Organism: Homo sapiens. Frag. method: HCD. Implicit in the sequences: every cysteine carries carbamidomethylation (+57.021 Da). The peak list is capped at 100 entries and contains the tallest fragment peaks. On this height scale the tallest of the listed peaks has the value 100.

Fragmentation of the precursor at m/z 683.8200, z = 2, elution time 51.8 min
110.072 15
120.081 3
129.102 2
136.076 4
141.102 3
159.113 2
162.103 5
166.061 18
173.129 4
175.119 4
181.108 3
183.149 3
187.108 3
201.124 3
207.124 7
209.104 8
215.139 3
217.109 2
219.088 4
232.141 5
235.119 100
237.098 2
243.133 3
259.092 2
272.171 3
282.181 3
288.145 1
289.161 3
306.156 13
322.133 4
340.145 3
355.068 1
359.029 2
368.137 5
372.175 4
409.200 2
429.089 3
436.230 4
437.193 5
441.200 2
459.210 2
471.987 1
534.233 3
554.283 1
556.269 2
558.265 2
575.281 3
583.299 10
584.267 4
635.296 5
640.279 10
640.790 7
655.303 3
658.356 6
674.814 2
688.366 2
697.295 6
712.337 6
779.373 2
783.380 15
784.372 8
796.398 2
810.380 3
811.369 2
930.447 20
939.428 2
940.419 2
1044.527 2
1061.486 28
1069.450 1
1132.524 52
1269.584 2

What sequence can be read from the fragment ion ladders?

Precursor m/z 683.8200 at 2+ works out to 1365.625 Da neutral mass.

y ladder (C-terminus first), start = water + proton (19.018):
y1 175.119: +156.101 = R
y2 232.141: +57.022 = G
y3 289.161: +57.020 = G
y4 436.230: +147.069 = F
y5 583.299: +147.069 = F
y6 712.337: +129.038 = E
y7 783.380: +71.043 = A
y8 930.447: +147.067 = F
y9 1061.486: +131.039 = M
y10 1132.524: +71.038 = A
y11 1269.584: +137.060 = H
From the last y ion to the whole peptide (MH+): 97.05 = P

b-ion series, N-terminus onward, starting at 1.007 (a proton):
b2 235.119: +234.112 = a gap (could be A + Y, or F + S, or H + P, in either order)
b3 306.156: +71.037 = A
b4 437.193: +131.037 = M
b5 584.267: +147.074 = F
b6 655.303: +71.036 = A

PHAMFAEFFGGR matches; calculated mass 1365.629 Da.

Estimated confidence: 0.99
Annotated peaks: 110.072 immonium H | 120.081 immonium F | 175.119 y1 | 181.108 int(HA-CO) | 207.124 a2 | 209.104 int(HA) | 217.109 b2-H2O | 232.141 y2 | 235.119 b2 | 288.145 b3-H2O | 289.161 y3 | 306.156 b3 | 340.145 int(HAM) | 409.200 a4 | 436.230 y4 | 437.193 b4 | 556.269 a5 | 583.299 y5 | 584.267 b5 | 635.296 y11²⁺ | 655.303 b6 | 674.814 prec-H2O²⁺ | 712.337 y6 | 783.380 y7 | 930.447 y8 | 1061.486 y9 | 1132.524 y10 | 1269.584 y11